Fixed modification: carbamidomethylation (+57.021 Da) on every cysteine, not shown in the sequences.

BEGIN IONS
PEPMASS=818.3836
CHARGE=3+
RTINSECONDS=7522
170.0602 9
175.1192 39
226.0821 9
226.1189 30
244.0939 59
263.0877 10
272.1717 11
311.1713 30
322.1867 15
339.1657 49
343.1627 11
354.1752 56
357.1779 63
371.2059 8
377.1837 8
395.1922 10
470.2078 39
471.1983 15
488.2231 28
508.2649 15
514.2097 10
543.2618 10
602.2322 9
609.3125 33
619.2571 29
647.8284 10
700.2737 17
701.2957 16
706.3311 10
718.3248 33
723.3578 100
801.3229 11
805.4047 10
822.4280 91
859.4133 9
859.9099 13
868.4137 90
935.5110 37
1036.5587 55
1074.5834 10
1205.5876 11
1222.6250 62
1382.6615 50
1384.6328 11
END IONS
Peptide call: ENLMMVPGAQCGETLVNTWFR [almost certain, 99%]
Intensity explained: 88%
Backbone bonds with an ion: 15 of 20
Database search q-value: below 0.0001
Protein match: Amino acid/amide ABC transporter ATP-binding protein 1, HAAT family (Pden_3931, A1B903)
Protein positions: 104-124
Organism: Paracoccus denitrificans
Neutral mass: 2452.129 Da
Peak identities: y1 = 175.1192, y2 = 322.1867, y3 = 508.2649, y4 = 609.3125, y5 = 723.3578, y6 = 822.4280, y7 = 935.5110, y8 = 1036.5587, y10 = 1222.6250, y11 = 1382.6615, y15(2+) = 868.4137, b2 = 244.0939, b3 = 357.1779, b4 = 488.2231, b5 = 619.2571, b6 = 718.3248, y5-17 = 706.3311, y6-17 = 805.4047, y10-17 = 1205.5876, y15-18(2+) = 859.4133, y15-17(2+) = 859.9099, b2-18 = 226.0821, b3-18 = 339.1657, b4-18 = 470.2078, b4-17 = 471.1983, b5-17 = 602.2322, b6-17 = 701.2957, PGA internal = 226.1189, MM internal = 263.0877, PGAQ internal = 354.1752, PGAQC internal = 514.2097

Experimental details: Species sampled: Paracoccus denitrificans PD1222. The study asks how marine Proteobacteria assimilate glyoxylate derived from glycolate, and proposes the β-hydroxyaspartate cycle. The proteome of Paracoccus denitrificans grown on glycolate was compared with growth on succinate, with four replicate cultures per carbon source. Experimental condition: strain: PD1222; material: cells; time: mid-exponential phase; extract: SDS lysate, tryptic peptides (SP3). The proteins underwent trypsin digestion. Instrument = Q Exactive.